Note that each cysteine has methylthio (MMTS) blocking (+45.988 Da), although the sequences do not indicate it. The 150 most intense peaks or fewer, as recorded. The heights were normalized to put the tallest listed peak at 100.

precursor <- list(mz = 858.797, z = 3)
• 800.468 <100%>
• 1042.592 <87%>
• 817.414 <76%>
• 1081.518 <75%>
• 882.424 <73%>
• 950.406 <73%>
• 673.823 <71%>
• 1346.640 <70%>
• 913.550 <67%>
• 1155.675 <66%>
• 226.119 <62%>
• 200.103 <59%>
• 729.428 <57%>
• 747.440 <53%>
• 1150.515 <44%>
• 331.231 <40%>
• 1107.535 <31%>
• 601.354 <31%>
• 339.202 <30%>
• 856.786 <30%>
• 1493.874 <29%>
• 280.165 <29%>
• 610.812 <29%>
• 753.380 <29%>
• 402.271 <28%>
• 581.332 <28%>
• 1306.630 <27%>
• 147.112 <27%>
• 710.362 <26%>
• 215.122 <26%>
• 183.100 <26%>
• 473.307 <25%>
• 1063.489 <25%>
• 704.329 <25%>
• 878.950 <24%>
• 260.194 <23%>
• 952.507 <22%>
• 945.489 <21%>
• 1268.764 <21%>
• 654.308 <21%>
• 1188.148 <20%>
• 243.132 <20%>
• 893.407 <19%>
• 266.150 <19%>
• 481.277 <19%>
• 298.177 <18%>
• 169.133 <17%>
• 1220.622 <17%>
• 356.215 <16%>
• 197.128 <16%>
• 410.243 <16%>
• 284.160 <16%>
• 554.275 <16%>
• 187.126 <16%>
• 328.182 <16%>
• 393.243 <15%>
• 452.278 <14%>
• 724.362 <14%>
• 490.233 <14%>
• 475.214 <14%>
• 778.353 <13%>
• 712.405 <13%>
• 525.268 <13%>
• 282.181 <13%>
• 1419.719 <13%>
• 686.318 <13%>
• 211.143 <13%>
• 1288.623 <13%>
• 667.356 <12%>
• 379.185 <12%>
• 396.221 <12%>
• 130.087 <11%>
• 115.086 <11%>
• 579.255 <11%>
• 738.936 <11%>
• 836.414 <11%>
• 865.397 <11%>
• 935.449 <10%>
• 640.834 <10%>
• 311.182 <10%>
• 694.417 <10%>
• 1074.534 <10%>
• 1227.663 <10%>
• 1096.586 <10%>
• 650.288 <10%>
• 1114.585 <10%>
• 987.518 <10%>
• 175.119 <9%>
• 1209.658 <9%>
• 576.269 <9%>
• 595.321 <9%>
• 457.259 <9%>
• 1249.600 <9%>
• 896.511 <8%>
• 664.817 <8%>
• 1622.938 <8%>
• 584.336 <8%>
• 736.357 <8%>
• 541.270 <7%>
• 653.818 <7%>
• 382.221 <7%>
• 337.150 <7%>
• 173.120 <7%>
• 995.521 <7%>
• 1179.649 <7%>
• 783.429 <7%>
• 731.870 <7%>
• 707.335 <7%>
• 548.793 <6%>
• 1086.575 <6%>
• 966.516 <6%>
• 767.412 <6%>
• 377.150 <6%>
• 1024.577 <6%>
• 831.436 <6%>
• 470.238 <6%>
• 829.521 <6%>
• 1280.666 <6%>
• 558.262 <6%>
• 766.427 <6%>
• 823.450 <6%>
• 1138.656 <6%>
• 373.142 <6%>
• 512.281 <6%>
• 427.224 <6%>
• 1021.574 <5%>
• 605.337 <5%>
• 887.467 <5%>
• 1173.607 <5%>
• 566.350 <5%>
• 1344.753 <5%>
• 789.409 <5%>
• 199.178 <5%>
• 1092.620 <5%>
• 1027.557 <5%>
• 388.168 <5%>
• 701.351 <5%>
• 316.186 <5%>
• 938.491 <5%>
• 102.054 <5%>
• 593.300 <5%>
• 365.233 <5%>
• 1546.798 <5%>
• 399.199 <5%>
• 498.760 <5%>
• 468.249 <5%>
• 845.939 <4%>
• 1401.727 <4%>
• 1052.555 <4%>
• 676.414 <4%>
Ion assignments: 147.112 (y1), 260.194 (y2), 331.231 (y3), 402.271 (y4), 473.307 (y5), 729.428 (y7), 800.468 (y8), 913.550 (y9), 1042.592 (y10), 1155.675 (y11), 1268.764 (y12), 1493.874 (y14), 747.440 (y14^2), 1188.148 (y22^2), 200.103 (b2), 410.243 (b4), 481.277 (b5), 595.321 (b6), 724.362 (b7), 1081.518 (b10), 1306.630 (b12), 1419.719 (b13), 130.087 (y1-17), 584.336 (y6-17), 712.405 (y7-17), 783.429 (y8-17), 896.511 (y9-17), 1024.577 (y10-18), 1138.656 (y11-17), 738.936 (y14-17^2), 707.335 (b7-17), 935.449 (b9-17), 1288.623 (b12-18), 211.143 (int. PL), 226.119 (int. QP), 282.181 (int. PLA), 339.202 (int. QPL), 399.199 (int. AQQA), 468.249 (int. EPQI), 525.268 (int. PLANE), 581.332 (int. PQILE), 654.308 (int. PLANEE), 694.417 (int. PQILEL), 102.054 (imm E)
Best candidate: AQPLANEEVEPQILELAQQAAALK
Estimated probability: 0.99
Alternatives: none found
Elemental formula: C113H188N30O38
Calculated mass: 2573.3701 Da

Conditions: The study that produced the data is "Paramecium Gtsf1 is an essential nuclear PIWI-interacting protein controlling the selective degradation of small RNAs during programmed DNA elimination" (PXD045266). Source organism: Paramecium triaurelia. The proteins had been digested by trypsin. Which instrument? LTQ Orbitrap Elite.